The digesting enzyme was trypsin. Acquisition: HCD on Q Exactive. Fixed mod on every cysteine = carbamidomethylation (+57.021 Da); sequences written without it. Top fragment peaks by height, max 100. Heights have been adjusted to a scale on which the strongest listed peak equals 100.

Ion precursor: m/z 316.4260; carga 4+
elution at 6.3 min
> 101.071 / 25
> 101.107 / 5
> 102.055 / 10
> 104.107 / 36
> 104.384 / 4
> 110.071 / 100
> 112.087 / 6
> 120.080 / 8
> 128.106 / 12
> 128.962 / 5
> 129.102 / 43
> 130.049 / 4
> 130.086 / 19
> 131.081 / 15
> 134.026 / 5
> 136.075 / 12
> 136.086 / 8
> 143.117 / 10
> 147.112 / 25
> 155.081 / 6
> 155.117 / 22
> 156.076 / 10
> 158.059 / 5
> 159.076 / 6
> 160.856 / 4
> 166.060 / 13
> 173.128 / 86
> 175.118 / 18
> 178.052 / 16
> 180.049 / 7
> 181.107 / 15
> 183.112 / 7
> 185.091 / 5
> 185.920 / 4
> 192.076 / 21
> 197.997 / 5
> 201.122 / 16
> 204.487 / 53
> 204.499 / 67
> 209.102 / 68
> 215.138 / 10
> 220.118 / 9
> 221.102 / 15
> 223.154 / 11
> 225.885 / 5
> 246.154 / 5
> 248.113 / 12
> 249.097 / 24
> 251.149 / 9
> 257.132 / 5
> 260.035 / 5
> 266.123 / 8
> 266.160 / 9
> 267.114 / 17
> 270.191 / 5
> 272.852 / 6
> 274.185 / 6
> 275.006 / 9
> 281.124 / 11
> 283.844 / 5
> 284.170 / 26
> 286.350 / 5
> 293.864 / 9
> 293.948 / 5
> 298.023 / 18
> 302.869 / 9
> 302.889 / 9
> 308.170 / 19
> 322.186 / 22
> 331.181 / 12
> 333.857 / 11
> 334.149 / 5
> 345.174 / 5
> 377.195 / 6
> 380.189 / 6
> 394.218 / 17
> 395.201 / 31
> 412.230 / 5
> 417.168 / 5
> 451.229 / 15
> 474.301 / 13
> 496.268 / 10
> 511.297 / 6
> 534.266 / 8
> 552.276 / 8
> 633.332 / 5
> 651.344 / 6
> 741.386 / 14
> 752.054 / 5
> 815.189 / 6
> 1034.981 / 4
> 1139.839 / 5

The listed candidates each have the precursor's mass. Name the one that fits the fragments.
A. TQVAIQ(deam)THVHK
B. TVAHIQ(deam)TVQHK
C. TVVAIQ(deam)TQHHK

It's B: TVAHIQ(deam)TVQHK.

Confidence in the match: 0.99
Assignments: imm. Q 101.07 | imm. K 101.11 | imm. H 110.07 | y(1)-H2O 129.10 | y(1)-NH3 130.09 | y(1) 147.11 | a(2) 173.13 | b(2)-H2O 183.11 | b(2) 201.12 | y(2)-H2O 266.16 | y(2) 284.17 | internal VAH 308.17 | internal AHI 322.19 | y(8)(3+) 331.18 | internal HIQ(deam) 380.19 | y(3)-H2O 394.22 | y(3)-NH3 395.20 | y(3) 412.23 | internal AHIQ(deam) 451.23 | y(8)(2+) 496.27 | y(4) 511.30 | b(6)-H2O 633.33 | b(6) 651.34 | y(6) 741.39